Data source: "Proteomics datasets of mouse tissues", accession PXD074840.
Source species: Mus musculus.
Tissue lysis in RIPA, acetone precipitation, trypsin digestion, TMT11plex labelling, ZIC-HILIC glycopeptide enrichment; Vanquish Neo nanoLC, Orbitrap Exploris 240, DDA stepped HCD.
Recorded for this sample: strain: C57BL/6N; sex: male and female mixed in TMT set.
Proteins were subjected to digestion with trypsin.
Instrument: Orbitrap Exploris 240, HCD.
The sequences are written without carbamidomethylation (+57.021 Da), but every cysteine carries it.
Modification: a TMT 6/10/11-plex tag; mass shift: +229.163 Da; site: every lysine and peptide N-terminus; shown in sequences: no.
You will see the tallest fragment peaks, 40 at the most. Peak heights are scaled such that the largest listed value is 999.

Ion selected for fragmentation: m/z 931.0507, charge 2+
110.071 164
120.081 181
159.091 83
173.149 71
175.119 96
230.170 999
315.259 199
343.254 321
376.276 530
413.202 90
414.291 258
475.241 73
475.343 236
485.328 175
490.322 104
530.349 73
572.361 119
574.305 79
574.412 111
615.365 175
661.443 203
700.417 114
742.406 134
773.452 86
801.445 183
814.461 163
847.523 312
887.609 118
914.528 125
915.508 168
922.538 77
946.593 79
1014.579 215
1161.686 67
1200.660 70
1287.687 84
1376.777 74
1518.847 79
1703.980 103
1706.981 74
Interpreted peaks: 376.276 y1 +K | 475.343 y2 +V | 574.412 y3 +V | 661.443 y4 +S | 847.523 y5 +W | 946.593 y6 +V | 1161.686 y8 +NT | 1376.777 y10 +SQ | 1518.847 y12 +AA | 343.254 b1 +I | 414.291 b2 +A | 485.328 b3 +A | 572.361 b4 +S | 700.417 b5 +Q | 814.461 b6 +N | 915.508 b7 +T | 1014.579 b8 +V | 1200.660 b9 +W | 1287.687 b10 +S | 315.259 a1 | 922.538 precursor-NH3²⁺ | 159.091 imm W | 230.170 intact tag
Best candidate: IAASQNTVWSVVK (99%)
Modified residues: only the fixed ones
Elemental formula: C79[13C]8H143N19[15N]2O23
Error: -0.3 ppm
Cleavages seen: 12 of 12
Source protein: Mitochondrial ornithine transporter 1 (Slc25a15, Q9WVD5)
Position in protein: 146-158
Residues the ladder does not order: none